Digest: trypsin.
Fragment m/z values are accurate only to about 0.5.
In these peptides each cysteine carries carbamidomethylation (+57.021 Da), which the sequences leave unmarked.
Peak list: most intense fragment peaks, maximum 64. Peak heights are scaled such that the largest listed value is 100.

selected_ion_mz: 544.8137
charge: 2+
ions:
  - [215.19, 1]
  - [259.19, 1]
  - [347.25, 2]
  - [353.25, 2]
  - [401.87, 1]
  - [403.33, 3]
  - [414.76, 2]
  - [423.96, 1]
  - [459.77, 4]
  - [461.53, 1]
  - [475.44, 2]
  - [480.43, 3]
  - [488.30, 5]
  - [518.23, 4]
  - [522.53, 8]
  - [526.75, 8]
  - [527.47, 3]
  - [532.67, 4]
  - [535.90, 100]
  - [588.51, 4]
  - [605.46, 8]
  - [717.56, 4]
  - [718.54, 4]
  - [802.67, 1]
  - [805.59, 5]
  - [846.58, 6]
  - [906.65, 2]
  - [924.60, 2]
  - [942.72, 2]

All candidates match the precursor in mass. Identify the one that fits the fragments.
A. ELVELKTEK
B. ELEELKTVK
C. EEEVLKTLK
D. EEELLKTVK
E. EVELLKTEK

Choose B, ELEELKTVK. The b and y ions that match come to 4 for A, 8 for B, 4 for C, 6 for D and 2 for E.

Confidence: high, 99%
Interpreted peaks: {"535.90": "precursor-H2O 2+", "846.58": "y7", "717.56": "y6", "588.51": "y5", "480.43": "y8 2+", "475.44": "y4", "924.60": "b8-H2O", "215.19": "a2"}